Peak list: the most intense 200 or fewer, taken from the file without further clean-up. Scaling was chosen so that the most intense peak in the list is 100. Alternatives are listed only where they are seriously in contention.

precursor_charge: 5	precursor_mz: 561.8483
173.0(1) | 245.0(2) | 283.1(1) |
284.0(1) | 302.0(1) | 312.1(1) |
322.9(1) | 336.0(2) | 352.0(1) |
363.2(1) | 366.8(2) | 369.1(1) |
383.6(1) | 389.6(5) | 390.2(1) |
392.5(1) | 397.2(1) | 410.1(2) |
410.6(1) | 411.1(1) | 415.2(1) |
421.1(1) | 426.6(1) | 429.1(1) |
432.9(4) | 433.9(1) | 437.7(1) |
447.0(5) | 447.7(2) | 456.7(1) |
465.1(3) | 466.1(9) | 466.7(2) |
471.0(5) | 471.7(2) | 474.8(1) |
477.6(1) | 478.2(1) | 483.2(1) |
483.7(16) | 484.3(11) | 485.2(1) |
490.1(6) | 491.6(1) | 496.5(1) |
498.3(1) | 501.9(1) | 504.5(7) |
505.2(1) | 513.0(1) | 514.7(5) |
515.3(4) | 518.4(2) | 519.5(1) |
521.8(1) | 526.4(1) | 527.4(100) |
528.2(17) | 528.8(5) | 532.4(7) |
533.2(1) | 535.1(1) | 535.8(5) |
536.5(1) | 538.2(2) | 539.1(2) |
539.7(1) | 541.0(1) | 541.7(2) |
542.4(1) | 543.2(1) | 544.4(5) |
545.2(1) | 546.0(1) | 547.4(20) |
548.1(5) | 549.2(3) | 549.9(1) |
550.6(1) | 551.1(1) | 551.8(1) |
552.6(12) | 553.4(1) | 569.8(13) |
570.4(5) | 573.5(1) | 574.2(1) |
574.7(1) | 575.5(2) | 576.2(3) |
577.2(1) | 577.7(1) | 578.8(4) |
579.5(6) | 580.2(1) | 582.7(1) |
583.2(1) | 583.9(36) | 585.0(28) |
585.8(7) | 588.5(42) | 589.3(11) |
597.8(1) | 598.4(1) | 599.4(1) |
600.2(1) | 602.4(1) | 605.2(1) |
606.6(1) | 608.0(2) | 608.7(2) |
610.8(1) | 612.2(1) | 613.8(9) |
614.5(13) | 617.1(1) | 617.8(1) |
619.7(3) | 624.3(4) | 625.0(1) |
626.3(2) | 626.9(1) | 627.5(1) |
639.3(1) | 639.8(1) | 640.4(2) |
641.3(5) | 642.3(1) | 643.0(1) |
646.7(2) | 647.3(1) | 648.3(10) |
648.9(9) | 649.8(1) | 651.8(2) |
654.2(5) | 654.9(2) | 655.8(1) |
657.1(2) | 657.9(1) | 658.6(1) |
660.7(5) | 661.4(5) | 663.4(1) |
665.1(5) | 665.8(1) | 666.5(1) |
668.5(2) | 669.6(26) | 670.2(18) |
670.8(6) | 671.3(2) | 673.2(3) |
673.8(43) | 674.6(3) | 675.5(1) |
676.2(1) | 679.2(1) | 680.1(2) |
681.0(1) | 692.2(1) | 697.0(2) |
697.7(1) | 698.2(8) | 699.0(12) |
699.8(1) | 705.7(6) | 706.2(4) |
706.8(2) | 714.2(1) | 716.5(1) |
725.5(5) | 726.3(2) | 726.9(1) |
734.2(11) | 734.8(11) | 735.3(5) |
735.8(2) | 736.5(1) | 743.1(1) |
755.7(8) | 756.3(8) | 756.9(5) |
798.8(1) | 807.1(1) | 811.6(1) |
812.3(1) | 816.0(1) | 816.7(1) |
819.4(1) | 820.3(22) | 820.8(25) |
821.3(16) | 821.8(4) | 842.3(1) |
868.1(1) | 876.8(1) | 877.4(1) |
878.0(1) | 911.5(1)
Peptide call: SRPANHCVYFYGDEISFSCHETSR (high)
Formula: C121H173N35O39S2; Explained intensity: 33%; Backbone bonds with an ion: 7 of 23; Protein: C4b-binding protein alpha chain (C4BPA, P04003); Location: 381-404; Neutral mass: 2804.205 Da
Assigned peaks: b12^3 at 466.1, y8^2 at 483.7, y9^2 at 527.4, b14^3 at 547.4, y10^2 at 583.9, b10^2 at 588.5, b11^2 at 670.2, y13^2 at 734.8, b13^2 at 755.7, b14^2 at 820.8

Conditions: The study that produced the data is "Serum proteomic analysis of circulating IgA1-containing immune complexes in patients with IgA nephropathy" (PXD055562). Taxonomy: Homo sapiens. The digesting enzyme was trypsin. Spectrometer: LTQ Orbitrap Velos. Fragment m/z values are accurate only to about 0.5.